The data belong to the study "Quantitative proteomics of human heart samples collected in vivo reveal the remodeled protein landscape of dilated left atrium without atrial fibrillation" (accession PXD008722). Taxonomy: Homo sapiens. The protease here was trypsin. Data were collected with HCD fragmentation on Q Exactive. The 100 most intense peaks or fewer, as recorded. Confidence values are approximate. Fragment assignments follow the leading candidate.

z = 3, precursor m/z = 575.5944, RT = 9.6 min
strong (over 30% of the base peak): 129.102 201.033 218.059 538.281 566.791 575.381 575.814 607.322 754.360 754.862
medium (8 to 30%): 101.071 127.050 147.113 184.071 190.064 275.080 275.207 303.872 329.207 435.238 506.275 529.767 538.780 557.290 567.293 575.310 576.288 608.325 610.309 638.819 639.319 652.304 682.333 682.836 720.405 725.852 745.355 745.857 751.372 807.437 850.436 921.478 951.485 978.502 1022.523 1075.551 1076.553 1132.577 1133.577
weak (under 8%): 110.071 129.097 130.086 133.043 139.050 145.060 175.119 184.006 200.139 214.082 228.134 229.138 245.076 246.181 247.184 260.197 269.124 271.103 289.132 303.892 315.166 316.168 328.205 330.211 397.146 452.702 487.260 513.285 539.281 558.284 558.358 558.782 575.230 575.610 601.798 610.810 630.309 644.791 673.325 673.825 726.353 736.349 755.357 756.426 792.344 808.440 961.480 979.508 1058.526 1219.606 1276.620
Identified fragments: y1 at 147.11 | y2 at 275.21 | y3 at 435.24 | y4 at 506.28 | y5 at 607.32 | y6 at 720.41 | y7 at 807.44 | y8 at 921.48 | y9 at 978.50 | y10 at 1075.55 | y10 2+ at 538.28 | y11 at 1132.58 | y11 2+ at 566.79 | y12 at 1219.61 | y12 2+ at 610.31 | y13 at 1276.62 | y13 2+ at 638.82 | y14 2+ at 682.33 | y15 2+ at 725.85 | y16 2+ at 754.36 | b2 at 218.06 | b3 at 275.08 | y1-H2O at 129.10 | y1-NH3 at 130.09 | y9-NH3 at 961.48 | y10-NH3 at 1058.53 | y10-NH3 2+ at 529.77 | y11-NH3 2+ at 558.28 | y12-NH3 2+ at 601.80 | y13-NH3 2+ at 630.31 | y14-H2O 2+ at 673.33 | y14-NH3 2+ at 673.83 | y16-H2O 2+ at 745.36 | a2 at 190.06 | internal GS-H2O at 127.05 | internal GS at 145.06 | internal PGN at 269.12 | internal C(cam)K at 289.13 | internal NSI at 315.17 | immonium C(cam) at 133.04 | y10 2+ isotope at 538.78 | y10 2+ 2nd isotope at 539.28 | y11-NH3 2+ isotope at 558.78 | y11 2+ isotope at 567.29 | y5 isotope at 608.33 | y12 2+ isotope at 610.81 | y13 2+ isotope at 639.32 | y14 2+ isotope at 682.84 | y15 2+ isotope at 726.35 | y16-H2O 2+ isotope at 745.86 | y16 2+ isotope at 754.86 | y16 2+ 2nd isotope at 755.36 | y7 isotope at 808.44 | y9 isotope at 979.51 | y10 isotope at 1076.55 | y11 isotope at 1133.58
Leading candidate: GC(cam)GSSGSGPGNSITAC(cam)KK
Estimated confidence: high, 99%
PTMs: carbamidomethylation on C2 and carbamidomethylation on C16
Precursor error: -0.2 ppm
Share of listed intensity explained: 60%
Bonds covered: 16 of 17
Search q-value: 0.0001
Source protein: A-kinase anchor protein SPHKAP (SPHKAP, Q2M3C7)
Location: 29-46
Organism: Homo sapiens
Observed mass: 1723.761 Da
Residues the ladder does not order: G1-C2